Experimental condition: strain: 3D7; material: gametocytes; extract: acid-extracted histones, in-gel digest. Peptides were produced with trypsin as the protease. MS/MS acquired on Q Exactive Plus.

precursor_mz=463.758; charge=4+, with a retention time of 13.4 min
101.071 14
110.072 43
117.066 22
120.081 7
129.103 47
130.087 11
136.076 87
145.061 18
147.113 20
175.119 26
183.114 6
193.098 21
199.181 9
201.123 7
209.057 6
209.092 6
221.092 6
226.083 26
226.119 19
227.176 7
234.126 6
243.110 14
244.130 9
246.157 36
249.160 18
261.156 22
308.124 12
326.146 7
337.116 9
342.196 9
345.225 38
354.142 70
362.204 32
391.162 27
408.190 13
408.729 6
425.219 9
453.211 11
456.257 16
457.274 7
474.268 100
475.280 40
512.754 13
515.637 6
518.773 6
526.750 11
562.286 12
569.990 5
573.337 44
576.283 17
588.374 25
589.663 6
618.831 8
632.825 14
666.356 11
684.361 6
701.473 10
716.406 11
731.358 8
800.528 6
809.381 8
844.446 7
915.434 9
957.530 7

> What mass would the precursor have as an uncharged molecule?
M = (m/z − 1.00728) × 4 = 1851.003 Da.

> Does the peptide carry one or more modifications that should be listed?
No, none.

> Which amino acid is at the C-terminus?
K, lysine.

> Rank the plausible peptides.
SGYIDKNHHVILLTNK
Est. probability: 99%

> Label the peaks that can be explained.
immonium H = 110.072 | a2 = 117.066 | y1-H2O = 129.103 | y1-NH3 = 130.087 | immonium Y = 136.076 | b2 = 145.061 | y1 = 147.113 | y2-NH3 = 244.130 | y2 = 261.156 | b3 = 308.124 | y3 = 362.204 | y4-H2O = 457.274 | y13+++ = 515.637 | b9++ = 526.750 | y14+++ = 569.990 | b10++ = 576.283 | y5 = 588.374 | b11++ = 632.825 | y12++ = 716.406 | y7 = 800.528 | b15-H2O++ = 844.446 | b8 = 915.434

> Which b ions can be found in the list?
b2, b3, b8, b9, b10 and b11.

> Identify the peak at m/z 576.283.
m/z 576.283 is due to b10++, that is, the first 10 residues (SGYIDKNHHV), charge 2+.

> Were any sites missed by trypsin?
The missed-cleavage count is 1, with no cut after K6.

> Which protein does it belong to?
DnaJ protein, putative (PF3D7_0823800, Q8IB72), residues 320 to 335.